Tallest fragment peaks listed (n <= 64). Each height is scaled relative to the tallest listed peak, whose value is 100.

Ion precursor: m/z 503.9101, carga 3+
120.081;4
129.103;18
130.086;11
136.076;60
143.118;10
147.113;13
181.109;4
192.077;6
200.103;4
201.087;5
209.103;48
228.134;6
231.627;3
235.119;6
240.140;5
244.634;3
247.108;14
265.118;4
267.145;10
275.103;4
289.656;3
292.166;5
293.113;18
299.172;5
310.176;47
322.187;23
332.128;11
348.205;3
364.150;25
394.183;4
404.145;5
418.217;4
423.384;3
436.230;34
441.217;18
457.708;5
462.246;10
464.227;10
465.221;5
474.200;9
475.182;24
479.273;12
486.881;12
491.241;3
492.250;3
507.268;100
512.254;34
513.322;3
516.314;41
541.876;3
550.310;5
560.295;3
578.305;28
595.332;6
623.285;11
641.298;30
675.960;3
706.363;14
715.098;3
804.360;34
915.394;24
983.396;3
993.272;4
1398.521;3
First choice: AHINAAQYEAMYK
Probability correct: 0.99
PTMs: none | Chemical formula: C67H100N18O20S | Theoretical neutral mass: 1508.7082 Da | Precursor mass error: +0.2 ppm | Share of listed intensity explained: 75% | Protein: Acetyl-coenzyme A synthetase (acsA, A0A2K8UFN0) | Protein positions: 17-29 | Protein's organism: Candidatus Thiodictyon | Precursor neutral mass: 1508.708 Da | Residues the ladder does not order: A1-H2
Peak assignments: y1-18 = 129.103, y1-17 = 130.086, imm Y = 136.076, y1 = 147.113, a2 = 181.109, internal-AQ = 200.103, internal-EA = 201.087, b2 = 209.103, internal-IN = 228.134, internal-YE-28 = 265.118, internal-YE-18 = 275.103, b6^2 = 289.656, y2-18 = 292.166, internal-YE = 293.113, internal-INA = 299.172, y2 = 310.176, b3 = 322.187, internal-EAM = 332.128, internal-YEA = 364.150, b4-18 = 418.217, b4 = 436.230, y3 = 441.217, y7-18^2 = 457.708, a5 = 479.273, b5 = 507.268, y4 = 512.254, a6 = 550.310, b6-18 = 560.295, b6 = 578.305, y5-18 = 623.285, y5 = 641.298, b7 = 706.363, y6 = 804.360, y7-17 = 915.394

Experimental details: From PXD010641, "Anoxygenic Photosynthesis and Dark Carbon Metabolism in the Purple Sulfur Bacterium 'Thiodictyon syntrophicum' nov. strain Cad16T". This one is from Candidatus Thiodictyon syntrophicum str. Cad16. The sample: strain: Cad16T; genome: GCA_002813775.1; material: cells from in situ dialysis bag culture; medium: autotrophic Pfennig's medium II; setting: Lake Cadagno chemocline, in situ. The digesting enzyme was trypsin. Instrument: Q Exactive; fragmentation: HCD.